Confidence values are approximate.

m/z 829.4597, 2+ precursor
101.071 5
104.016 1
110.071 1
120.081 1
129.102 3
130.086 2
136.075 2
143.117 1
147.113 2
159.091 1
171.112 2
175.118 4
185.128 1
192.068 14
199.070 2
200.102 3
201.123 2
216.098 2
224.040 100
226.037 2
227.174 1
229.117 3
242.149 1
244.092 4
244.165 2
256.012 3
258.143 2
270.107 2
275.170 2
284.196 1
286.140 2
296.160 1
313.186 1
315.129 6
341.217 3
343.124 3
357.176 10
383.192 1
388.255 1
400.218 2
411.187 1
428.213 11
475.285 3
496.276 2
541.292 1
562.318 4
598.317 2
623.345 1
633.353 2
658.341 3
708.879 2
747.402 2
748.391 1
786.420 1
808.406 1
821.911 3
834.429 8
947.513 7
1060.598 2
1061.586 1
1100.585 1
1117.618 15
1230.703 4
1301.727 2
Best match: LDQAIGLLSNASSLQK
Confidence: very strong
Alternatives: n/a
Molecular formula: C71H124N20O25
Theoretical neutral mass: 1656.9046 Da
Error: +0.1 ppm
Share of listed intensity explained: 39%
Bond coverage: 14 of 15
Observed mass: 1656.905 Da
Order not shown by the fragments: L1-D2
Matched peaks: 101.071 is immonium Q; 129.102 is y1-H2O+; 130.086 is y1-NH3+; 147.113 is y1+; 201.123 is a2+; 229.117 is b2+; 242.149 is internal AIG; 258.143 is y2-NH3+; 275.170 is y2+; 284.196 is internal IGL; 313.186 is internal QAI; 315.129 is internal DQA; 357.176 is b3+; 388.255 is y3+; 400.218 is a4+; 411.187 is b4-NH3+; 428.213 is b4+; 475.285 is y4+; 541.292 is b5+; 562.318 is y5+; 598.317 is b6+; 633.353 is y6+; 747.402 is y7+; 834.429 is y8+; 947.513 is y9+; 1060.598 is y10+; 1100.585 is y11-NH3+; 1117.618 is y11+; 1230.703 is y12+; 1301.727 is y13+

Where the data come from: Digestion of the proteins employed trypsin. Spectra from Q Exactive HF.